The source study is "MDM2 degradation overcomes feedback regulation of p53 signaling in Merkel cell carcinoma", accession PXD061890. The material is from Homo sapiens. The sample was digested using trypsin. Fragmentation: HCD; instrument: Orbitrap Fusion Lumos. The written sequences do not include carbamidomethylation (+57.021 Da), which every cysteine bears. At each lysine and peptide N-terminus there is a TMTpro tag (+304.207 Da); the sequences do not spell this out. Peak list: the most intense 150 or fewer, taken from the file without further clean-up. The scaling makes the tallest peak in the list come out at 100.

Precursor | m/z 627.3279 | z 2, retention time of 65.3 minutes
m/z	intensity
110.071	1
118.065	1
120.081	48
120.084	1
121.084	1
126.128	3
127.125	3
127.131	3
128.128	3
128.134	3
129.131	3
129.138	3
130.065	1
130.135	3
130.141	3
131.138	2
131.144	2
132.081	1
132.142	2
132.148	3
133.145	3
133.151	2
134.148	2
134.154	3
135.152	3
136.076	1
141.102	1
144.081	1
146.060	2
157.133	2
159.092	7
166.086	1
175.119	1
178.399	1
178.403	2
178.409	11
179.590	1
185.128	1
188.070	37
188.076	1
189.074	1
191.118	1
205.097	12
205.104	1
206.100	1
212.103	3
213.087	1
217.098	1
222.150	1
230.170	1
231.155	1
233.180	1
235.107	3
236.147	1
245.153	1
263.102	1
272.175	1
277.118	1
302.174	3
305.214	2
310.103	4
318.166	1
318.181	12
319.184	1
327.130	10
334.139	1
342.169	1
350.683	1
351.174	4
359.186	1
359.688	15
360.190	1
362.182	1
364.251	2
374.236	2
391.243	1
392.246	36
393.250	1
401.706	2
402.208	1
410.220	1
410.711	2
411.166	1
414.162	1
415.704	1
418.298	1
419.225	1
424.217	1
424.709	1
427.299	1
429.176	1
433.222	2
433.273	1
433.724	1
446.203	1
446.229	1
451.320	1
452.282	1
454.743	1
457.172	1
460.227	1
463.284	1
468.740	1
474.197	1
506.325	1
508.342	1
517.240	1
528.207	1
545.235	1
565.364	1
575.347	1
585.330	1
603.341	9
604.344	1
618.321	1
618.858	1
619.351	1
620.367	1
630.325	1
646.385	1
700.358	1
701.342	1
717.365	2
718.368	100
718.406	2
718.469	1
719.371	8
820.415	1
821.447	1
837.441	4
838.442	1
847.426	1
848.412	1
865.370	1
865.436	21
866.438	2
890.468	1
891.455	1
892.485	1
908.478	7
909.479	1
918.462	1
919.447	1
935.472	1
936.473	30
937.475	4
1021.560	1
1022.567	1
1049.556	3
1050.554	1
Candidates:
1. SPNDFALW	99%
Mods: only the fixed ones | Elemental formula: C53[13C]7H85N11[15N]2O16 | Calculated mass: 1252.6413 Da | Error: -0.0 ppm | Explained intensity: 75% | Cleavages seen: 6 of 7 | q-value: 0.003 | Organism: Homo sapiens | Neutral mass: 1252.641 Da | Termini: one end was not made by the enzyme | Residues the ladder does not order: P2-N3
Identified fragments: 120.081: immonium F | 121.084: immonium F iso1 | 126.128: reporter | 127.125: reporter | 127.131: reporter | 128.128: reporter | 128.134: reporter | 129.131: reporter | 129.138: reporter | 130.135: reporter | 130.141: reporter | 131.138: reporter | 131.144: reporter | 132.142: reporter | 132.148: reporter | 133.145: reporter | 133.151: reporter | 134.148: reporter | 134.154: reporter | 135.152: reporter | 157.133: internal AL-CO | 159.092: immonium W | 185.128: internal AL | 205.097: y1 | 206.100: y1 iso1 | 212.103: internal PN | 235.107: internal DF-CO | 263.102: internal DF | 305.214: tag ion | 318.181: y2 | 319.184: y2 iso1 | 327.130: internal PND | 334.139: internal DFA | 364.251: a1 | 392.246: b1 | 393.250: b1 iso1 | 474.197: internal PNDF | 545.235: internal PNDFA | 575.347: a3 | 585.330: b3-H2O | 603.341: b3 | 604.344: b3 iso1 | 618.321: precursor-H2O^2 | 700.358: b4-H2O | 701.342: b4-NH3 | 718.368: b4 | 719.371: b4 iso1 | 837.441: a5 | 838.442: a5 iso1 | 847.426: b5-H2O | 848.412: b5-NH3 | 865.436: b5 | 866.438: b5 iso1 | 908.478: a6 | 909.479: a6 iso1 | 918.462: b6-H2O | 919.447: b6-NH3 | 936.473: b6 | 937.475: b6 iso1 | 1021.560: a7 | 1022.567: a7 iso1 | 1049.556: b7 | 1050.554: b7 iso1